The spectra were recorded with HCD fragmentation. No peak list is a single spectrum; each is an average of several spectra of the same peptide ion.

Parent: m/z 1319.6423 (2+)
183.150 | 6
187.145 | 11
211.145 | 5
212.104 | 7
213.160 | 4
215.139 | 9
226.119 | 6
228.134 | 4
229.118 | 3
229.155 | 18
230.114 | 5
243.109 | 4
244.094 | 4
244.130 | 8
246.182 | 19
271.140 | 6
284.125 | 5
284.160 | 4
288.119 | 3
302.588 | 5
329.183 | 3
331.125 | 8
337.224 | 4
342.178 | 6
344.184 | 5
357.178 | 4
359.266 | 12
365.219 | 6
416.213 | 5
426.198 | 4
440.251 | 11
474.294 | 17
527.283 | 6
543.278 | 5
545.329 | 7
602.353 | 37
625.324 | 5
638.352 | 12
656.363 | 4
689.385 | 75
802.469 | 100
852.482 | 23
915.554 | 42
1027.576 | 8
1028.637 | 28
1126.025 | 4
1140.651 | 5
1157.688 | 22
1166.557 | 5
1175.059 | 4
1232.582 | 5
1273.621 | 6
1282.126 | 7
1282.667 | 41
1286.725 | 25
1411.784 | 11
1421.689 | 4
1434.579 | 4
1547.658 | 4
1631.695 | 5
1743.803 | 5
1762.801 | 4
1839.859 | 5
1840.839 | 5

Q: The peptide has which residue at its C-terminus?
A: Lysine, written K.

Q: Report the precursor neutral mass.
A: The value is 2637.270 Da, the product of (m/z − 1.00728) and 2.

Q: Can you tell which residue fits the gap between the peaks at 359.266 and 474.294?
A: Gap of 115.028 observed, consistent with residue mass 115.027 for aspartate (D).

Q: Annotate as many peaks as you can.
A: y2 +VK = 246.182, y3 +I = 359.266, y4 +D = 474.294, y5 +A = 545.329, y6 +G = 602.353, y7 +S = 689.385, y8 +L = 802.469, y9 +I = 915.554, y10 +L = 1028.637, y11 +E = 1157.688, y12 +E = 1286.725, b2 +TI = 215.139, y2-NH3 = 229.155, y11-NH3 = 1140.651, a2 = 187.145, int IV = 213.160, int DI = 229.118, int AGN = 243.109, int GAD = 244.094, int GNV = 271.140, int TGE = 288.119, int LSGA = 329.183, int SGAD = 331.125, int AGNV = 342.178, int GADI = 357.178

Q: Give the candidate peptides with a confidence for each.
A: {"TIC[Carbamidomethyl]AGNVVTGEM[Oxidation]CEELILSGADIVK": "very high, 99%"}

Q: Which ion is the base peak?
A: Assignment for m/z 802.469: y8, i.e. the last 8 residues (LSGADIVK), charge 1+.

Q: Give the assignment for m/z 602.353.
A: For m/z 602.353, the assignment is y6: the last 6 residues (GADIVK), charge 1+.